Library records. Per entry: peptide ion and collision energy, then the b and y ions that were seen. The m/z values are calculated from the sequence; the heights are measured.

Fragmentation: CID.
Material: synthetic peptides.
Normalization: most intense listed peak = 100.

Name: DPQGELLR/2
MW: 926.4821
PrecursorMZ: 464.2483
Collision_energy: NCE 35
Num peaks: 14
175.12 12 y1
213.09 9 b2
288.20 17 y2
341.15 12 b3
358.21 31 y6++
398.17 7 b4
401.29 19 y3
406.73 48 y7++
527.21 9 b5
530.33 11 y4
587.35 100 y5
640.29 7 b6
715.41 24 y6
753.38 12 b7

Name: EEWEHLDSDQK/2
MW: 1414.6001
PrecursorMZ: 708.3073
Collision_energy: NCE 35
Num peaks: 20
259.09 4 b2
275.17 42 y2
390.20 5 y3
421.70 8 y7++
445.17 4 b3
477.23 53 y4
571.23 7 b9++
574.21 6 b4
579.26 67 y9++
592.26 32 y5
635.25 7 b10++
643.79 15 y10++
824.36 24 b6
842.40 54 y7
939.38 38 b7
971.44 19 y8
1026.42 7 b8
1141.44 100 b9
1157.52 9 y9
1269.50 16 b10

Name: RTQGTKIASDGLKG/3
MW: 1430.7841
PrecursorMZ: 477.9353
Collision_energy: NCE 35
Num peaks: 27
204.13 19 y2
258.16 8 b2
317.22 6 y3
374.24 50 y4
380.71 25 y8++
386.21 28 b3
393.24 61 b7++
428.75 89 b8++
443.24 25 b4
444.76 47 y9++
472.27 28 b9++
489.27 8 y5
495.28 11 y10++
523.80 75 y11++
529.78 100 b10++
544.28 94 b5
558.29 47 b11++
576.30 56 y6
587.82 28 y12++
614.84 86 b12++
638.35 14 y13++
647.34 97 y7
672.38 69 b6
678.88 8 b13++
760.42 42 y8
785.46 14 b7
856.50 6 b8

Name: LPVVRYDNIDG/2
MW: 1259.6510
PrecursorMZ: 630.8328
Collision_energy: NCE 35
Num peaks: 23
191.07 4 y2
211.14 4 b2
304.15 3 y3
310.21 4 b3
409.28 3 b4
418.19 3 y4
422.24 8 b7++
479.26 24 b8++
525.76 2 y9++
533.22 1 y5
535.80 30 b9++
565.38 18 b5
574.29 23 y10++
593.32 100 b10++
696.28 3 y6
728.45 5 b6
843.47 15 b7
852.38 12 y7
951.45 15 y8
957.52 36 b8
1050.52 15 y9
1070.60 21 b9
1147.57 5 y10

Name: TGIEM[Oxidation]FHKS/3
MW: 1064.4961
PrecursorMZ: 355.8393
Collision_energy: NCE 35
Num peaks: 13
159.08 12 b2
234.14 3 y2
272.16 3 b3
333.16 5 y5++
371.20 2 y3
397.68 25 y6++
401.20 3 b4
416.69 1 b7++
454.22 72 y7++
480.73 7 b8++
482.73 100 y8++
518.27 1 y4
665.31 1 y5

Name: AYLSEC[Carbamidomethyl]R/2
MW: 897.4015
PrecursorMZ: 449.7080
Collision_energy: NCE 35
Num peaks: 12
175.12 1 y1
235.11 56 b2
332.66 16 y5++
335.15 7 y2
348.19 32 b3
414.19 6 y6++
435.22 7 b4
464.19 13 y3
551.22 83 y4
564.27 3 b5
664.31 100 y5
724.30 1 b6

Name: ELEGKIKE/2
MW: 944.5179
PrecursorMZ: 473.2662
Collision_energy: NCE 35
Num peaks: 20
148.06 20 y1
243.13 17 b2
259.17 2 y4++
276.16 21 y2
279.15 3 b5++
287.68 6 y5++
335.69 4 b6++
352.20 15 y6++
372.18 13 b3
389.24 19 y3
399.74 24 b7++
408.74 33 y7++
429.20 12 b4
517.33 7 y4
557.29 7 b5
574.36 59 y5
670.38 8 b6
703.40 100 y6
798.47 32 b7
816.48 30 y7

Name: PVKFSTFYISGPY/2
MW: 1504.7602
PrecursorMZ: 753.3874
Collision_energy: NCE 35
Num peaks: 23
279.13 62 y2
325.22 5 b3
336.16 24 y3
423.19 30 y4
472.29 6 b4
536.27 26 y5
559.32 8 b5
585.81 1 b10++
614.32 1 b11++
660.37 12 b6
662.85 4 b12++
699.33 47 y6
807.44 52 b7
846.40 13 y7
947.45 8 y8
970.50 52 b8
1034.48 4 y9
1083.59 100 b9
1170.62 40 b10
1181.55 15 y10
1227.64 48 b11
1309.65 16 y11
1408.71 1 y12

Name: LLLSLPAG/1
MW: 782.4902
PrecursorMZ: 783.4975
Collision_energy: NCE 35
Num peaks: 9
244.13 7 y3
340.26 3 b3
357.21 4 y4
427.29 28 b4
444.25 3 y5
540.38 100 b5
557.33 3 y6
637.43 2 b6
708.47 6 b7

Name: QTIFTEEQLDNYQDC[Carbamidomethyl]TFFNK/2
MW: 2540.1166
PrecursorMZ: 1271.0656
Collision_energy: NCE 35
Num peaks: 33
408.22 8 y3
490.27 3 b4
555.29 17 y4
656.34 13 y5
720.36 4 b6
726.30 1 y11++
782.84 2 y12++
816.37 35 y6
846.87 1 y13++
849.40 5 b7
911.39 2 y14++
931.40 50 y7
977.46 11 b8
1026.44 7 y16++
1059.46 43 y8
1090.54 16 b9
1099.97 7 y17++
1156.51 11 y18++
1205.57 19 b10
1207.04 25 y19++
1222.52 49 y9
1319.61 12 b11
1336.56 67 y10
1451.59 100 y11
1482.67 10 b12
1564.67 39 y12
1610.73 13 b13
1692.73 27 y13
1725.76 10 b14
1821.77 21 y14
1885.79 5 b15
1950.82 12 y15
1986.84 3 b16

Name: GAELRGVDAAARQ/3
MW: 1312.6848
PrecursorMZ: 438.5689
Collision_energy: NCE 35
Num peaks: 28
129.07 4 b2
147.08 2 y1
223.13 5 y4++
258.11 6 b3
258.65 8 y5++
264.15 2 b5++
303.18 8 y2
316.16 17 y6++
342.20 34 b7++
365.70 3 y7++
371.19 7 b4
374.21 59 y3
394.21 16 y8++
399.71 38 b8++
445.25 34 y4
470.75 43 b10++
472.26 16 y9++
506.26 7 b11++
516.29 16 y5
527.29 10 b5
528.80 44 y10++
584.32 40 b6
593.32 100 y11++
628.84 1 y12++
631.32 36 y6
683.38 15 b7
798.41 7 b8
869.45 4 b9

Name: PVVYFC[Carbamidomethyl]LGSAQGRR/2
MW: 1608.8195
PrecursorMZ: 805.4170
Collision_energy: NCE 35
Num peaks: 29
296.20 58 b3
331.22 3 y2
388.24 8 y3
422.74 5 y8++
459.26 51 b4
502.76 8 y9++
516.30 10 y4
576.29 31 y10++
587.34 14 y5
606.33 31 b5
657.82 83 y11++
674.37 20 y6
707.36 93 y12++
718.36 10 b13++
731.39 39 y7
756.89 27 y13++
766.36 39 b6
844.47 25 y8
879.44 25 b7
936.46 10 b8
1004.51 24 y9
1023.50 7 b9
1094.53 7 b10
1151.57 22 y10
1222.59 10 b11
1279.61 8 b12
1314.64 15 y11
1413.71 7 y12
1435.72 100 b13

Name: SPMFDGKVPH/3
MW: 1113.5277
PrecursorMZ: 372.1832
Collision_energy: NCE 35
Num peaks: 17
156.08 18 y1
185.09 7 b2
253.13 4 y2
269.16 100 y5++
316.13 3 b3
326.67 2 y6++
352.20 12 y3
400.21 11 y7++
431.71 1 b8++
463.20 1 b4
465.73 92 y8++
480.29 3 y4
514.26 23 y9++
537.31 1 y5
578.23 24 b5
652.34 3 y6
799.41 1 y7